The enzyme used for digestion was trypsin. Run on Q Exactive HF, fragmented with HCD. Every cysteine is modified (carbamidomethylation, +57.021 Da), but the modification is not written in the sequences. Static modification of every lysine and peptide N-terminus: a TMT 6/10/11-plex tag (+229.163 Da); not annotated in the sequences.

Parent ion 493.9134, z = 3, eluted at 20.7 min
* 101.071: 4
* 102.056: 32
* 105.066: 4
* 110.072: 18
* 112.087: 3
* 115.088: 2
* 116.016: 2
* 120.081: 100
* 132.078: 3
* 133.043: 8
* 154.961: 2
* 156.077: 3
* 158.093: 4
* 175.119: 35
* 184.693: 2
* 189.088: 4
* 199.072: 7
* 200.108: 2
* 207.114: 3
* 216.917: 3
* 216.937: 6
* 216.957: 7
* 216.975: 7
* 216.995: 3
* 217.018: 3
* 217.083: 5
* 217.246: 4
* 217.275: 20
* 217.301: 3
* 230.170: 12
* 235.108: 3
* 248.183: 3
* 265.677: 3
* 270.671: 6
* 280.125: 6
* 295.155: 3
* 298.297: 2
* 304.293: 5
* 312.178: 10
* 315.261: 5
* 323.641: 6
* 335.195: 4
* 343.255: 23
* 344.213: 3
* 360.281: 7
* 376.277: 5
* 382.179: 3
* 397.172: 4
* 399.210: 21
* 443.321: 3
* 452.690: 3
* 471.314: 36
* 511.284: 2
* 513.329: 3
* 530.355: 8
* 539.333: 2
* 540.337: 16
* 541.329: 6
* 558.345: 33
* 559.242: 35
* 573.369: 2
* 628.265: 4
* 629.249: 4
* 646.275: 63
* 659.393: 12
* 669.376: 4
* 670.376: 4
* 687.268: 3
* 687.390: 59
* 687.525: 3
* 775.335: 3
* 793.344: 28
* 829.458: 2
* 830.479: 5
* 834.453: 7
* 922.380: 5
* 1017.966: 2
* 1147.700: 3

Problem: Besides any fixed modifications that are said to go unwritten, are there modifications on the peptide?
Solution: No reportable modification.

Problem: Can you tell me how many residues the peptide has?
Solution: Residue count: 10.

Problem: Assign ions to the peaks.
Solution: 175.12 y1 +R, 312.18 y2 +H, 399.21 y3 +S, 200.11 y3^2, 559.24 y4 +C, 280.13 y4^2, 646.28 y5 +S, 323.64 y5^2, 793.34 y6 +F, 397.17 y6^2, 922.38 y7 +E, 343.26 b1 +L, 471.31 b2 +Q, 558.35 b3 +S, 687.39 b4 +E, 834.45 b5 +F, 158.09 y1-17, 295.16 y2-17, 382.18 y3-17, 628.27 y5-18, 629.25 y5-17, 775.34 y6-18, 452.69 y7-18^2, 540.34 b3-18, 669.38 b4-18, 315.26 a1, 443.32 a2, 530.36 a3, 659.39 a4, 189.09 int SE-28, 199.07 int SE-18, 207.11 int FS-28, 217.08 int SE, 235.11 int FS, 101.07 Imm-Q, 102.06 Imm-E, 110.07 Imm-H, 112.09 Imm-R-17, 120.08 Imm-F, 133.04 Imm-C(cam), 230.17 tag ion

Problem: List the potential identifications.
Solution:
1) LQSEFSCSHR 99%

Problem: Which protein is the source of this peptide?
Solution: A-kinase anchor protein SPHKAP (Sphkap, P0C6C0), residues 788 to 797.

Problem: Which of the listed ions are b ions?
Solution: b1, b2, b3, b4 and b5.